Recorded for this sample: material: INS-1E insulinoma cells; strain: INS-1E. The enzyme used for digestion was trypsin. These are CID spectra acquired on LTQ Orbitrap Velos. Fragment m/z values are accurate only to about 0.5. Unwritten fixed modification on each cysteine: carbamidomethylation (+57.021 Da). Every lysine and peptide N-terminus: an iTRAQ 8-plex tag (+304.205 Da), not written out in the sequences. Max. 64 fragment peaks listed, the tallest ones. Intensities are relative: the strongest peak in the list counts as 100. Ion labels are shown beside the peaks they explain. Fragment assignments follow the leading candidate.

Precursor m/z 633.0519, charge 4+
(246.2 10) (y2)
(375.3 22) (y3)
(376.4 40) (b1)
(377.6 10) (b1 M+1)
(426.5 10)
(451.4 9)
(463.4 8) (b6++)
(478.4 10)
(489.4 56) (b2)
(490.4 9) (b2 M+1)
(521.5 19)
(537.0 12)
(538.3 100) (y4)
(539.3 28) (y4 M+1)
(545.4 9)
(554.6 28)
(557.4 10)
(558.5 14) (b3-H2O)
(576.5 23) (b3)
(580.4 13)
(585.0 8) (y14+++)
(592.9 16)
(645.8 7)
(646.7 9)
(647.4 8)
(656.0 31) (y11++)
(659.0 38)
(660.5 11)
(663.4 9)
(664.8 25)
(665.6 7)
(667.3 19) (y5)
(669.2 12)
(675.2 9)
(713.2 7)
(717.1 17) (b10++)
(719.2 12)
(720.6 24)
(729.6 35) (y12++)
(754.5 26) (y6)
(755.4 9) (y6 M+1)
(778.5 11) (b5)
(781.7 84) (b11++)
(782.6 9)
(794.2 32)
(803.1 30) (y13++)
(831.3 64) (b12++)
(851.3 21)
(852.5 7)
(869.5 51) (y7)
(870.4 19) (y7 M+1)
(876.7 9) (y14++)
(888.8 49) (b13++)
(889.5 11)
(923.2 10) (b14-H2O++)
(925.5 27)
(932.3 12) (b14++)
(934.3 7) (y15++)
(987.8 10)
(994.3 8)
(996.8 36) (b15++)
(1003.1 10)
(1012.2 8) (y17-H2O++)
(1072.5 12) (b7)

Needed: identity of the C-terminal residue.
Arginine, symbol R.

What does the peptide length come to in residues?
19 residues long.

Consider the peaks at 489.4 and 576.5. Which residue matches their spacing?
The gap equals 87.1 and corresponds to serine (S), which has a residue mass of 87.0.

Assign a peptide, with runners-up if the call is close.
AISSDM(ox)FFGREVDSEYEAR, probability 0.99

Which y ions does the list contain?
y2, y3, y4, y5, y6, y7, y11, y12, y13, y14 and y15.

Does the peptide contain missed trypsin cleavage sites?
Cleavage did not occur after R10; the total is 1.

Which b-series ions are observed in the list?
b1, b2, b3, b5, b6, b7, b10, b11, b12, b13, b14 and b15.